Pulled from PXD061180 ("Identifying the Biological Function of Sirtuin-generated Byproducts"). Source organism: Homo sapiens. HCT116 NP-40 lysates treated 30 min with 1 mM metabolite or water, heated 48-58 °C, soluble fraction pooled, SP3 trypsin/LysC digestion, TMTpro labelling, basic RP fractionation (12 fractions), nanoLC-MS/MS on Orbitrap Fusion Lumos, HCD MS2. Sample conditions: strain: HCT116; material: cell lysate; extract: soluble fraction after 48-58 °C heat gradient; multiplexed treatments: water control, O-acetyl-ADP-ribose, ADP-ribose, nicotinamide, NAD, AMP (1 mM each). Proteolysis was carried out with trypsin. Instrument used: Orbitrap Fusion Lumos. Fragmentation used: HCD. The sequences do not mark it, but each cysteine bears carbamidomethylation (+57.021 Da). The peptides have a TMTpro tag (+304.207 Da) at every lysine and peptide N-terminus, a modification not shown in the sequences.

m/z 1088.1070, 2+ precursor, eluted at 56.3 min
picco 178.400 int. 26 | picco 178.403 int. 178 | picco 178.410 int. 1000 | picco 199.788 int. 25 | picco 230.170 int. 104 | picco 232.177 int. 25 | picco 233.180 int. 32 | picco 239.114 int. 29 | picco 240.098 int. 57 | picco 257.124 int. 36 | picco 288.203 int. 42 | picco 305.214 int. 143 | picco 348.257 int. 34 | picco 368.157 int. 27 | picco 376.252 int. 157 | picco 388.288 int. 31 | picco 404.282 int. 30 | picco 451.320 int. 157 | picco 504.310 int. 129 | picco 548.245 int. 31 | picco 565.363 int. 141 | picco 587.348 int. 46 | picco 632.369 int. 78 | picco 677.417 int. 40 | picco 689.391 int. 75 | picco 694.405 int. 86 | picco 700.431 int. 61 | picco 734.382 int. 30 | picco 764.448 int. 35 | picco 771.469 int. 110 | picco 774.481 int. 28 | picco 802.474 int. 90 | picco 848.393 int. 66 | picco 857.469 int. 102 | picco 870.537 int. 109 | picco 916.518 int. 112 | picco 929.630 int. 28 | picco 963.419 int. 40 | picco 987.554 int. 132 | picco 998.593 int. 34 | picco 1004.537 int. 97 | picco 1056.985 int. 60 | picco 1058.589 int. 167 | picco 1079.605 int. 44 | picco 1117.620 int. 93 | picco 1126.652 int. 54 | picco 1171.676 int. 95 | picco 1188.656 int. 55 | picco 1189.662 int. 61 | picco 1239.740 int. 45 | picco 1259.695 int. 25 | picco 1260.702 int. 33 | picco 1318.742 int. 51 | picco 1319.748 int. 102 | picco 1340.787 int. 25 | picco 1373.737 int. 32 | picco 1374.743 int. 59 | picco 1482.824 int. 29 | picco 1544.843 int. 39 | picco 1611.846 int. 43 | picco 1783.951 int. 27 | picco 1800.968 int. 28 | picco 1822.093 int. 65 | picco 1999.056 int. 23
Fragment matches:
  451.320 y1
  565.363 y2
  694.405 y3
  857.469 y4
  1004.537 y5
  1117.620 y6
  1188.656 y7
  1259.695 y8
  1373.737 y9
  376.252 b1
  504.310 b2
  632.369 b3
  689.391 b4
  802.474 b5
  916.518 b6
  987.554 b7
  1058.589 b8
  1171.676 b9
  1318.742 b10
  348.257 a1
  774.481 a5
  257.124 int(NAA)
  305.214 cleaved tag
  1189.662 y7 iso1
  1260.702 y8 iso1
Peptide call: AQQGLNAALFYENK
Est. probability: 99%
Molecular formula: C86[13C]14H157N21[15N]4O28; Monoisotopic mass: 2174.1981 Da; Intensity explained: 43%; Backbone bonds with an ion: 13 of 13; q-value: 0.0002; Measured neutral mass: 2174.199 Da; Termini: one end was not made by the enzyme